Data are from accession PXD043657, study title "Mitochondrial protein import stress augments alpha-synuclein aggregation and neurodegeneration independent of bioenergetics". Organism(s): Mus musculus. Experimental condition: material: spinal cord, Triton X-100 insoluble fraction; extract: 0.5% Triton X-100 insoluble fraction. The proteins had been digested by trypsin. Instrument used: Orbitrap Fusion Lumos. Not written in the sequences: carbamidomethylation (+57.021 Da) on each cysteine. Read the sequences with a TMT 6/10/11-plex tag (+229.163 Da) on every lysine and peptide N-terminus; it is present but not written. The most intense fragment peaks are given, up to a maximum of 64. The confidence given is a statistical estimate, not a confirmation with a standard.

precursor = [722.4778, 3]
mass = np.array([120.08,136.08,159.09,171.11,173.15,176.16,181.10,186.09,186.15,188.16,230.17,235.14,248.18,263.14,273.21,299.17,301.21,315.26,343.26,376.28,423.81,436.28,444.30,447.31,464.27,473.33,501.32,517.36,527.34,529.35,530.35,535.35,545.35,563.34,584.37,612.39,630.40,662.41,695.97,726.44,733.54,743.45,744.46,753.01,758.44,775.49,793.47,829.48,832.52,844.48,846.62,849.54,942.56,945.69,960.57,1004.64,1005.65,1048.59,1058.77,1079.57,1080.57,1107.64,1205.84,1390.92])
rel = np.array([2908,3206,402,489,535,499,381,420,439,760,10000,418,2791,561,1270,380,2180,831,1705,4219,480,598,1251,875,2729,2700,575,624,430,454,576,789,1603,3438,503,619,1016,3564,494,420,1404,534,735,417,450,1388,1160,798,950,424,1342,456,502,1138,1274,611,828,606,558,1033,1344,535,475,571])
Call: AYVVLGQFLVLKK
ID confidence: 99%
Next best: none
Modified residues: only the fixed ones
Molecular formula: C97[13C]12H180N19[15N]3O22
Calculated mass: 2164.3956 Da
Precursor error: +7.4 ppm
Matched intensity: 62%
Bond coverage: 12 of 12
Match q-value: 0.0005
Order not fixed by the main ion series: none
Annotation: Imm-F 120.08 | Imm-Y 136.08 | internal LG 171.11 | internal GQ 186.09 | tag ion 230.17 | internal YV-CO 235.14 | internal YV 263.14 | a1 273.21 | internal LGQ 299.17 | b1 301.21 | y1 376.28 | y3++ 423.81 | a2 436.28 | b2 464.27 | a3 535.35 | b3 563.34 | b4 662.41 | y8++ 695.97 | y2 733.54 | b5 775.49 | b6 832.52 | y3 846.62 | b7-H2O 942.56 | y4 945.69 | b7 960.57 | y5 1058.77 | b8 1107.64 | y6 1205.84 | y8 1390.92